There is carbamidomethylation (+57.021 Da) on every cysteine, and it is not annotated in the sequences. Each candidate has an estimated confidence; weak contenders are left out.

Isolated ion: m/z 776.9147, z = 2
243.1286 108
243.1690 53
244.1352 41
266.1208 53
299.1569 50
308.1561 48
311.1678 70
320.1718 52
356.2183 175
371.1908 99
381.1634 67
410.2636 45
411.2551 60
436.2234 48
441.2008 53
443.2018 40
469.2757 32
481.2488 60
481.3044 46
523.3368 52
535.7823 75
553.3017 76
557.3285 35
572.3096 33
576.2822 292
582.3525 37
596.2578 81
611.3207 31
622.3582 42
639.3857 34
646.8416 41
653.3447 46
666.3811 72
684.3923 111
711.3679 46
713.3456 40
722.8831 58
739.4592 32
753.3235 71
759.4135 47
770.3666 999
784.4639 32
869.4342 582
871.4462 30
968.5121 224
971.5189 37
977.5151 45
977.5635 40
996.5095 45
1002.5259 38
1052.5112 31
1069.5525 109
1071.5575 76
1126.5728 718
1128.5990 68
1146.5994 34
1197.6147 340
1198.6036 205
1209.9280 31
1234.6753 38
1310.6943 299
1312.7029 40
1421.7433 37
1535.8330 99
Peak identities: y5 (576.2822) | y6 +H (713.3456) | y7 +G (770.3666) | y8 +V (869.4342) | y9 +V (968.5121) | y10 +T (1069.5525) | y11 +G (1126.5728) | y12 +A (1197.6147) | y13 +I (1310.6943) | b3 +LEI (356.2183) | b7 (684.3923) | y10-NH3 (1052.5112) | y13-H2O^2 (646.8416) | y14-H2O (1421.7433) | y14-H2O^2 (711.3679) | b7-H2O (666.3811) | internal EIAG (371.1908) | internal GHW (381.1634)
Sequence: LEIAGTVVGHWAGSR - confident, 99%
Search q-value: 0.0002 | Protein match: Constitutive coactivator of PPAR-gamma-like protein 1 (FAM120A, Q6A0A9) | Protein positions: 945-959 | Protein's organism: Mus musculus | Stretches of unproven order: L1-E2, W11-R15

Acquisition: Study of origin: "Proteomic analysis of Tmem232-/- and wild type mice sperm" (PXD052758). Sample species: Mus musculus. The study asks how loss of the transmembrane protein TMEM232 causes immotile, malformed sperm and male infertility in mice. Sperm from caudal epididymides of three Tmem232 knockout and three wild-type adult mice were compared by TMT-labelled quantitative proteomics. Recorded for this sample: material: sperm from caudal epididymis; time: 8 weeks old; multiplexed genotypes: Tmem232 knockout and wild type. The sample was digested using trypsin. These spectra were measured on timsTOF Pro. Charge deconvolution was applied to those fragments whose charge was readable.